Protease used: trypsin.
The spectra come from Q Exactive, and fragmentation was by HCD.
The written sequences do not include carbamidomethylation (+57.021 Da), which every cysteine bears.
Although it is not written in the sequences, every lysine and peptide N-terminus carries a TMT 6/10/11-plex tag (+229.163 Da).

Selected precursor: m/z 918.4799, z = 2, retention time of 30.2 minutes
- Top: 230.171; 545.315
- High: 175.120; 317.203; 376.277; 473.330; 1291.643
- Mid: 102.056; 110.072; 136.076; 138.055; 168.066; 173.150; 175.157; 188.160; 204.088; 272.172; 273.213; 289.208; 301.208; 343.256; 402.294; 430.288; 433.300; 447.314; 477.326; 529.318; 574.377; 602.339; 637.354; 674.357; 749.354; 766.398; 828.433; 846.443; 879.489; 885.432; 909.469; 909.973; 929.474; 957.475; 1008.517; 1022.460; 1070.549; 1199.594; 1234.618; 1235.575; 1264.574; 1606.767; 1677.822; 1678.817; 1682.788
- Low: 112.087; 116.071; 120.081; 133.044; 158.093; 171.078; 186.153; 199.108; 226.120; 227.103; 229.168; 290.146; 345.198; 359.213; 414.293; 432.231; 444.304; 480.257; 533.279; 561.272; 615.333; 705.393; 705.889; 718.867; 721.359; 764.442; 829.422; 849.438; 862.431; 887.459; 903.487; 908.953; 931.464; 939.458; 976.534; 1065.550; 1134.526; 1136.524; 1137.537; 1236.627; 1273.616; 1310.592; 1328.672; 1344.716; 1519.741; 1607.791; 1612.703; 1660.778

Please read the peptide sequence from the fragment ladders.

At charge 2+, a precursor m/z of 918.4799 gives a neutral mass of 1834.945 Da.

With water plus a proton (19.018) as the starting point, the y ladder from the C-terminus reads:
y1 376.277: +357.259 = K(+229.16)
y2 477.326: +101.049 = T
y3 637.354: +160.028 = C(+57.02)
y4 766.398: +129.044 = E
y5 879.489: +113.091 = L/I
y6 1008.517: +129.028 = E
y8 1234.618: +226.101 = perhaps E + P (order unknown)
y9 1291.643: +57.025 = G
y11 1519.741: +228.098 = perhaps D + L/I, or E + V, or M + P, or N + N (order unknown)
Going from the last y ion to the whole peptide (MH+): 316.21 = S with the terminal +229.16

Reading the b ions from the N-terminus, with a proton (1.007) as the start:
b1 317.203: +316.196 = S with the terminal +229.16
b2 430.288: +113.085 = L/I
b3 545.315: +115.027 = D
b4 602.339: +57.024 = G
b6 828.433: +226.094 = perhaps E + P (order unknown)
b7 957.475: +129.042 = E
b8 1070.549: +113.074 = L/I
b9 1199.594: +129.045 = E
Delta (MH+ - H2O - last b): 618.35 = a gap, not read here

Combined: SLDG{226.094}ELECTK. These steps give only the mass of each gap. L is written for L/I.

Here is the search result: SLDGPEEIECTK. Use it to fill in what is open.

226.094: PE, 226.095 by calculation
Peptide mass: 1834.939 Da (calculated).

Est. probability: 0.99
Identified fragments:
102.06	immonium E
133.04	immonium C(cam)
199.11	internal-PE-CO
227.10	internal-PE
230.17	cleaved tag
289.21	a1+
317.20	b1+
376.28	y1+
402.29	a2+
430.29	b2+
477.33	y2+
545.32	b3+
602.34	b4+
637.35	y3+
766.40	y4+
828.43	b6+
879.49	y5+
909.47	precursor-H2O++
909.97	precursor-NH3++
929.47	a7+
939.46	b7-H2O+
957.48	b7+
1008.52	y6+
1070.55	b8+
1199.59	b9+
1234.62	y8+
1291.64	y9+
1519.74	y11+